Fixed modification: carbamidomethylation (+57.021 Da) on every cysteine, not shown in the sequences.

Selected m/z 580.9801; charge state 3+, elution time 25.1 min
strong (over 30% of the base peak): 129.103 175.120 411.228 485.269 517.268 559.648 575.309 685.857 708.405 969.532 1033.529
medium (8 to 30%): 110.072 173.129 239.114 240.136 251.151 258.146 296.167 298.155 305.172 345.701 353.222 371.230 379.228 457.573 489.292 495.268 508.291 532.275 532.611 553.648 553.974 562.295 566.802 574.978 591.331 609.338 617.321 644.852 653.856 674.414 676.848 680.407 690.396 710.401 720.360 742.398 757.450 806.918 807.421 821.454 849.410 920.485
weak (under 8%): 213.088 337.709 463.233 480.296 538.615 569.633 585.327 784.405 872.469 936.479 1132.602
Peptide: KEIHTVPDM[+15.9949]GKWKR
Confidence: 99%
Not ruled out: n/a
Chemical formula: C77H125N23O21S; Calculated mass: 1739.9141 Da; Precursor mass error: +2.5 ppm; Explained intensity: 85%; From protein: Serine/threonine-protein phosphatase 2A activator (PTPA, Q15257); Location: 28-41; Taxon: Homo sapiens; Neutral mass: 1739.918 Da; Order not shown by the fragments: G10-K11, W12-K13
Matched peaks: precursor-CH4SO+++ (559.648) | y8++ (517.268) | y8-CH4SO++ (485.269) | precursor-NH3+++ (575.309) | y8 (1033.529) | y6++ (411.228) | y11++ (685.857) | y8-CH4SO (969.532) | y1 (175.120) | b6 (708.405) | y6-CH4SO++ (379.228) | precursor-H2O+++ (574.978) | y3 (489.292) | y10++ (617.321) | b8 (920.485) | b4 (508.291) | y5 (674.414) | y12++ (742.398) | b2-H2O (240.136) | b3 (371.230) | b6-H2O (690.396) | y9++ (566.802) | y11-CH4SO++ (653.856) | b5 (609.338) | internal IH (251.151) | y12-CH4SO++ (710.401) | b5-H2O (591.331) | Imm-H (110.072) | y11-H2O++ (676.848) | y6-CH4SO (757.450) | internal HT (239.114) | y13++ isotope (807.421) | y6 (821.454) | y12+++ (495.268) | y11+++ (457.573) | b6-H2O++ (345.701) | y13++ (806.918) | b3-H2O (353.222) | a6 (680.407) | b5-H2O++ (296.167) | b5++ (305.172) | b2 (258.146) | y9 (1132.602) | y5++ (337.709) | a4 (480.296) | internal PD (213.088) | y10-CH4SO++ (585.327) | y7 (936.479)

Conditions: Organism: Homo sapiens. Proteolysis was carried out with trypsin. The spectra were recorded with HCD fragmentation.